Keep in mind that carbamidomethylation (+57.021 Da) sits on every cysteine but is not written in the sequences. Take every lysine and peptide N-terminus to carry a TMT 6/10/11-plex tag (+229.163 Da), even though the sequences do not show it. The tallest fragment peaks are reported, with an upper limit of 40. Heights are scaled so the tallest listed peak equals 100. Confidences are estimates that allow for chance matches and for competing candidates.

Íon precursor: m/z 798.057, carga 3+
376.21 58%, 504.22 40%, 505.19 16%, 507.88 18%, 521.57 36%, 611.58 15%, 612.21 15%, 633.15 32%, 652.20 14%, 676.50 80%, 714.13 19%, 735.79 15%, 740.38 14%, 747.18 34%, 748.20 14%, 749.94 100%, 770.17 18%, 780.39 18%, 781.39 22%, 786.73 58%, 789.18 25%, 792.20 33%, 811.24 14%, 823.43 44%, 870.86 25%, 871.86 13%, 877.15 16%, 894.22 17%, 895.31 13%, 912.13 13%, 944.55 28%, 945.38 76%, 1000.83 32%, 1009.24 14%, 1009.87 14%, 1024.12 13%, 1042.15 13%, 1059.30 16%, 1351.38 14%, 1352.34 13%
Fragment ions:
y1 +K: 376.21
y2 +Q: 504.22
y3 +E: 633.15
y4 +N: 747.18
y5 +F: 894.22
b5: 811.24
b6 +T: 912.13
b7 +F: 1059.30
b8++ +Y: 611.58
b9 +E: 1351.38
b9++: 676.50
b10++ +F: 749.94
b11++ +F: 823.43
b13++ +NE: 945.38
precursor-H2O+++: 792.20
y2 isotope: 505.19
y4 isotope: 748.20
b9 isotope: 1352.34
Match: ESYMATFYEFFNEQK
Estimated probability: 99%
Modified residues: only the fixed ones
Formula: C106[13C]8H160N20[15N]2O32S
Bonds covered: 10 of 14
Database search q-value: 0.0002
Precursor neutral mass: 2391.149 Da
Residues the ladder does not order: E1-A5

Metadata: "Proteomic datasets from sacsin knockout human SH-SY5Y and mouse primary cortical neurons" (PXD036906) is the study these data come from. Sample from Mus musculus. Proteins were digested with trypsin. Peptides were fragmented with CID. Fragment m/z values are accurate only to about 0.5.